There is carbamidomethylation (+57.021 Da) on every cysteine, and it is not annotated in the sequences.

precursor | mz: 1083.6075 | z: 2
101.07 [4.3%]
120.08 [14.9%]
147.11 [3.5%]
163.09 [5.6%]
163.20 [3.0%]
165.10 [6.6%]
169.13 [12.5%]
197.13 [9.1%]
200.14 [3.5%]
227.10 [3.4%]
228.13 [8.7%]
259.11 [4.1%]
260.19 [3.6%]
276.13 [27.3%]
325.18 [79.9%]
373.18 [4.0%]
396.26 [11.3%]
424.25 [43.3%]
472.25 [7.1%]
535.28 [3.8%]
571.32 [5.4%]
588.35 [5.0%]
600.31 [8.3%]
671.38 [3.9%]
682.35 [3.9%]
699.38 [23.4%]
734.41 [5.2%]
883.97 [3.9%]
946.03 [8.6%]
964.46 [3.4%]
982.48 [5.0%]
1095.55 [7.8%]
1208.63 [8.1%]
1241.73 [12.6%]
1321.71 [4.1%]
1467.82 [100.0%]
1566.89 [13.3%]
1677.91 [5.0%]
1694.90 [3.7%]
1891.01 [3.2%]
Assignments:
147.11	y1+ +K
260.19	y2+ +L
1241.73	y11+
1467.82	y13+ +PE
734.41	y13++
1566.89	y14+ +V
946.03	y17++ +PVQ
276.13	b2+ +FQ
373.18	b3+ +P
472.25	b4+ +V
600.31	b5+ +Q
699.38	b6+ +V
1677.91	y15-NH3+
259.11	b2-NH3+
682.35	b6-NH3+
671.38	a6+
169.13	internal PV-CO
197.13	internal PV
200.14	internal VQ-CO
227.10	internal PE
228.13	internal VQ
325.18	internal QPV
424.25	internal PVQV
101.07	Imm-Q
120.08	Imm-F
Best match: FQPVQVPEPTVDETILILK, probability 90%
Error: +1.0 ppm
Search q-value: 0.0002

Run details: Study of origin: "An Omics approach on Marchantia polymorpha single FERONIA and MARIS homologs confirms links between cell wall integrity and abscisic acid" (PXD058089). The origin of the sample is Marchantia polymorpha. Conditions of this sample: run type: fraction series; material: thallus with rhizoids; pooled conditions: Tak-1, Tak-2, Mpfer-1, Mpmri-1; extract: strong cation exchange fractionation; fraction: SCX fraction 6. Digestion protease: trypsin. Acquired on Q Exactive Plus with HCD.